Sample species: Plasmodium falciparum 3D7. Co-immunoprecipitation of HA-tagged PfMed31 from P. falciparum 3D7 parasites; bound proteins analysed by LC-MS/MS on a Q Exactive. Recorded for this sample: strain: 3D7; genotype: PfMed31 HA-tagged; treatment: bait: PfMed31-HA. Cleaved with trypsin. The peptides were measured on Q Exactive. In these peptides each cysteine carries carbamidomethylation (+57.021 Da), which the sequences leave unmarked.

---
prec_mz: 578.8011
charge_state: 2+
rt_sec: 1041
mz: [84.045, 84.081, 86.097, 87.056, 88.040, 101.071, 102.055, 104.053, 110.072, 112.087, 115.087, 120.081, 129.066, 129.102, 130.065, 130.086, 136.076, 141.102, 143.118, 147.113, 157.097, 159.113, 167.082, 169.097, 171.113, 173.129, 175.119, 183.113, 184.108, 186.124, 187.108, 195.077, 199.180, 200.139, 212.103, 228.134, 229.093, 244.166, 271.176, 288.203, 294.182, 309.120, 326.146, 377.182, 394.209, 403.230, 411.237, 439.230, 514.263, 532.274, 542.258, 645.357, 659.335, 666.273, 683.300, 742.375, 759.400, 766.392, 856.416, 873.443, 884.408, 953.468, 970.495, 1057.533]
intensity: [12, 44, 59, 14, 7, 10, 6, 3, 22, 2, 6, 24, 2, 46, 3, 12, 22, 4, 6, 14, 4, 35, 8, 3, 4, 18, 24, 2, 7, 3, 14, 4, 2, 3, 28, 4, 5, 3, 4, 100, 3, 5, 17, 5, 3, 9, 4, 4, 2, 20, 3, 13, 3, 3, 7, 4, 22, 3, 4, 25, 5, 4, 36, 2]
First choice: VSPNNIEDIR
How sure: 99%
Modified residues: none
Formula: C48H81N15O18
Theoretical neutral mass: 1155.5884 Da
Cleavages seen: 9 of 9
Protein's organism: Plasmodium falciparum
Measured neutral mass: 1155.588 Da
Residues whose order the peaks leave open: none
Marked peaks: 288.20 is y2, 86.10 is immonium L/I, 970.50 is y8, 159.11 is a2, 212.10 is PN internal, 873.44 is y7, 175.12 is y1, 759.40 is y6, 532.27 is y4, 326.15 is PNN internal, 87.06 is immonium N, 187.11 is b2, 645.36 is y5, 84.05 is immonium E-H2O, 403.23 is y3, 683.30 is PNNIED internal, 88.04 is immonium D, 184.11 is PN-CO internal, 102.06 is immonium E, 229.09 is NN internal, 953.47 is y8-NH3, 856.42 is y7-NH3, 228.13 is NI internal, 271.18 is y2-NH3, 439.23 is PNNI internal, 742.38 is y6-NH3, 200.14 is NI-CO internal, 169.10 is b2-H2O, 112.09 is immonium R-NH3, 514.26 is y4-H2O, 1057.53 is y9